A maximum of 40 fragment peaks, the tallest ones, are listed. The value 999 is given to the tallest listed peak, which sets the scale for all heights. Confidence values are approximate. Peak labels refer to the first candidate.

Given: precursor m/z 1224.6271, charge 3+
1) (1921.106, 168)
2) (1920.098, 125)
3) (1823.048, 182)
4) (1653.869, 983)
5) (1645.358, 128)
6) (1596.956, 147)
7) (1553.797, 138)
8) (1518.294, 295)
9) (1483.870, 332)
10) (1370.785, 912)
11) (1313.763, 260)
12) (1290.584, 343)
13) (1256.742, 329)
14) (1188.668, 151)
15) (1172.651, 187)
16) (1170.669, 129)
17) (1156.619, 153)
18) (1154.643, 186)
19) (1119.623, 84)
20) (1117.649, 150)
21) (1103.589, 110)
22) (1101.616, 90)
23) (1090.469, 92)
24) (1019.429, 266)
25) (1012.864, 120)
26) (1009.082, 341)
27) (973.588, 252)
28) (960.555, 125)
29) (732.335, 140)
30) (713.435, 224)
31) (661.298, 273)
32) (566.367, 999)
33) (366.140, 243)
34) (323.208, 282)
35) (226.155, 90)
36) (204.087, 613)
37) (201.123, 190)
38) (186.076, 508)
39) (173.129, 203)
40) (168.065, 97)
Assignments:
ion	m/z
y5	566.37
y6	713.44
y8	973.59
y11	1256.74
y12	1313.76
y13	1370.79
y14	1483.87
y15	1596.96
y17	1823.05
y18	1920.10
y18(2+)	960.56
y19(2+)	1009.08
y28(2+)	1518.29
y29(2+)	1553.80
b2	201.12
b12	1290.58
y2-H2O	226.16
a2	173.13
HexNAc-2H2O oxonium	168.07
HexNAc-H2O oxonium	186.08
HexNAc oxonium	204.09
HexHexNAc oxonium	366.14
Y0(2+)	1653.87
int PPK	323.21
int PSTC[Carbamidomethyl]SK	661.30
y18 isotope	1921.11
Leading candidate: TVAPSTC[Carbamidomethyl]SKPTC[Carbamidomethyl]PPPELLGGPSVFIFPPKPK and O-linked sugar of composition HexNAc1Hex1 (+365.132 Da), position not fixed by the fragments
Confidence: good, 90%
Measured neutral mass: 3670.859 Da

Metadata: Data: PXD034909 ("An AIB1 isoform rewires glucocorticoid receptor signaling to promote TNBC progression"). Derived from Homo sapiens. Recorded for this sample: strain: HEK-293T; material: cells; genotype: transient overexpression of murine AIB1 exon 5 skipped isoform (AIB1∆5); time: 24 h after transfection; treatment: pull-down with anti-AIB1 antibody; extract: AIB1 immunoprecipitate. Protein cleavage by trypsin. Fragment spectra were generated by HCD and measured on Orbitrap Fusion Lumos.